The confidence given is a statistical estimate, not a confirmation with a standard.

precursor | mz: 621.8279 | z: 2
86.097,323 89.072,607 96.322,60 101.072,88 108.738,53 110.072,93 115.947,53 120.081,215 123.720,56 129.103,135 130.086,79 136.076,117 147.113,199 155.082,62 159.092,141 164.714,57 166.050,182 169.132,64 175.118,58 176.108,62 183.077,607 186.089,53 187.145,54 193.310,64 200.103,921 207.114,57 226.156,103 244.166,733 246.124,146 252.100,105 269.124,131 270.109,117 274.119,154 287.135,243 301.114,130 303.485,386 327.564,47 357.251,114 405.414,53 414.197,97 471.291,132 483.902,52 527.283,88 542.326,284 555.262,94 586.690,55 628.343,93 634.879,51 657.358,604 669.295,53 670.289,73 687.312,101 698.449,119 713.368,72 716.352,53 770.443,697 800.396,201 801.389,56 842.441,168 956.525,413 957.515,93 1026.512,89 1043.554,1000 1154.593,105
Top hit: AQSWLDANLPK (prob. 99%)
Chemical formula: C56H87N15O17
Monoisotopic mass: 1241.6404 Da
Error: +0.7 ppm
Backbone bonds with an ion: 9 of 10
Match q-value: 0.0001
From protein: Hsc70Cb, isoform G (Hsp110, M9MSL3)
Protein positions: 738-748
Precursor neutral mass: 1241.641 Da
Order not fixed by the main ion series: A1-Q2
Peak identities:
86.097 imm L/I
101.072 imm Q
129.103 y1-18
130.086 y1-17
147.113 y1
159.092 imm W
183.077 b2-17
186.089 internal-AN
200.103 b2
226.156 y2-18
244.166 y2
246.124 internal-SW-28
269.124 b3-18
270.109 b3-17
274.119 internal-SW
287.135 b3
301.114 internal-DAN
357.251 y3
414.197 internal-LDAN
471.291 y4
542.326 y5
657.358 y6
770.443 y7
956.525 y8
1043.554 y9
1154.593 y10-17

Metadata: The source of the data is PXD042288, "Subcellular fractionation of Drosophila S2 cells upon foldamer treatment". Derived from Drosophila melanogaster. The study examines how synthetic foldamers that mimic double-stranded DNA affect the chromatin-bound proteome, with a focus on interference with the origin recognition complex. Drosophila cells were grown with 10 µM foldamer or without foldamer for 48 h, then separated into subcellular fractions for proteomic comparison. The sample: material: cultured cells; medium: Schneider's Drosophila medium; time: 48 h. The peptides result from digestion with trypsin. Instrument used: Q Exactive HF. Fragmentation used: HCD.